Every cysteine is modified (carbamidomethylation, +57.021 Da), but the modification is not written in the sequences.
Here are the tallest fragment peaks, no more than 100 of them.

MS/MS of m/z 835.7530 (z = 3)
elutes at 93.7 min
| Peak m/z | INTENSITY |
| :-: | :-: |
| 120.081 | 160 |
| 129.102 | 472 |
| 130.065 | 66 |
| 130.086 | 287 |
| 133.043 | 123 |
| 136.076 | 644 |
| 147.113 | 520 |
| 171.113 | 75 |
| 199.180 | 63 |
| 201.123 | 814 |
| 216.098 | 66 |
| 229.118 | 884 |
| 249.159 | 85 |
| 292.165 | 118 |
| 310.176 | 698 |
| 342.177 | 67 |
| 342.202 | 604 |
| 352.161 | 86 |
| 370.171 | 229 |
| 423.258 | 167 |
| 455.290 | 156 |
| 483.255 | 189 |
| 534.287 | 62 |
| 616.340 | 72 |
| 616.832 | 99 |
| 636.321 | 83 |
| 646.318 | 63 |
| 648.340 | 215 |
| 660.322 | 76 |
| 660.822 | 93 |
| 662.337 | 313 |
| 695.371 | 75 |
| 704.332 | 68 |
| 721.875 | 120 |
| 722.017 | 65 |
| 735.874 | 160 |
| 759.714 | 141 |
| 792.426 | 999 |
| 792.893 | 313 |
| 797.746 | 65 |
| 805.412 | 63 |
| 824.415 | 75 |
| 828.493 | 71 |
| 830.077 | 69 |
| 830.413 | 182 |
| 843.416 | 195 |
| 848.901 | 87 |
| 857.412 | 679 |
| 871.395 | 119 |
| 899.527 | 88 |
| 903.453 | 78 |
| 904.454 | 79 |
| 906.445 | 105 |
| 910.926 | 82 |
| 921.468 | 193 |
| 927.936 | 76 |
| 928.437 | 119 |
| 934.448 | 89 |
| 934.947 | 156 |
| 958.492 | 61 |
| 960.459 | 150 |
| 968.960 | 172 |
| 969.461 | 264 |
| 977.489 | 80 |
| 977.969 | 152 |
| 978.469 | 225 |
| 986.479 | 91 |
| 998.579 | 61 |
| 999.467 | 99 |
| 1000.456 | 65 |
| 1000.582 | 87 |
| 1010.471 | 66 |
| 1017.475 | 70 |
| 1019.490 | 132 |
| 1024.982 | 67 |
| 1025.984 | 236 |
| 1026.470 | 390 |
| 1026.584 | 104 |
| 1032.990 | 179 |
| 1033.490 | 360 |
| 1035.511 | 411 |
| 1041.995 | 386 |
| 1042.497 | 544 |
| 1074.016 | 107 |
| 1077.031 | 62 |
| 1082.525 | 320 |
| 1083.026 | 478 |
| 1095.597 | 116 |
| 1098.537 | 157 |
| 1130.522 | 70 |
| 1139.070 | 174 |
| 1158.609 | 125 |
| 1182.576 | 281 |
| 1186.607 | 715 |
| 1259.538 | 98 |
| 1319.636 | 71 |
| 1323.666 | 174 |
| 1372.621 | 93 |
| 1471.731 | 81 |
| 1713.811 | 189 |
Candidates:
1) DLLLMVRNACHFNEPGSQIYK [confident, 99%]
Chemical formula: C110H173N31O32S2
Monoisotopic mass: 2504.2304 Da
Bond coverage: 17 of 20
Observed mass: 2504.237 Da
Annotation: F immonium (120.08) | y(1)-H2O (129.10) | y(1)-NH3 (130.09) | C(cam) immonium (133.04) | Y immonium (136.08) | y(1) (147.11) | a(2) (201.12) | SQ internal (216.10) | b(2) (229.12) | y(2)-H2O (292.17) | y(2) (310.18) | b(3) (342.20) | PGSQ internal (370.17) | y(3) (423.26) | b(4) (455.29) | PGSQI internal (483.26) | y(4)-NH3 (534.29) | PGSQIY internal (646.32) | y(11)^2 (660.32) | y(11)^2 13C (660.82) | b(11)^2 (662.34) | y(6) (695.37) | y(18)^3 (722.02) | b(12)^2 (735.87) | y(19)^3 (759.71) | y(7) (792.43) | b(13)^2 (792.89) | precursor-NH3^3 (830.08) | precursor-NH3^3 13C (830.41) | b(14)-NH3^2 (848.90) | b(14)^2 (857.41) | y(8)-H2O (903.45) | y(8)-H2O 13C (904.45) | y(15)^2 (910.93) | y(8) (921.47) | b(16)^2 (934.45) | b(16)^2 13C (934.95) | y(16)^2 (960.46) | b(17)-H2O^2 (968.96) | b(17)-NH3^2 (969.46) | b(17)^2 (977.97) | b(17)^2 13C (978.47) | a(9) (998.58) | y(17)-NH3^2 (1017.48) | y(17)^2 (1025.98) | b(9) (1026.58) | b(18)-H2O^2 (1032.99) | b(18)-NH3^2 (1033.49) | y(9) (1035.51) | b(18)^2 (1042.00) | b(18)^2 13C (1042.50) | y(18)-NH3^2 (1074.02) | y(18)^2 (1082.53) | y(18)^2 13C (1083.03) | b(19)^2 (1098.54) | y(19)^2 (1139.07) | a(10) (1158.61) | y(10) (1182.58) | b(10) (1186.61) | y(11) (1319.64) | b(11) (1323.67) | b(14) (1713.81)

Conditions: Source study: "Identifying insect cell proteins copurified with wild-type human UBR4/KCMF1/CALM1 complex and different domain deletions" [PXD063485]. The sample was prepared from Trichoplusia ni. Proteins were subjected to digestion with trypsin. For these measurements the instrument was Orbitrap Exploris 480 and fragmentation was done by HCD.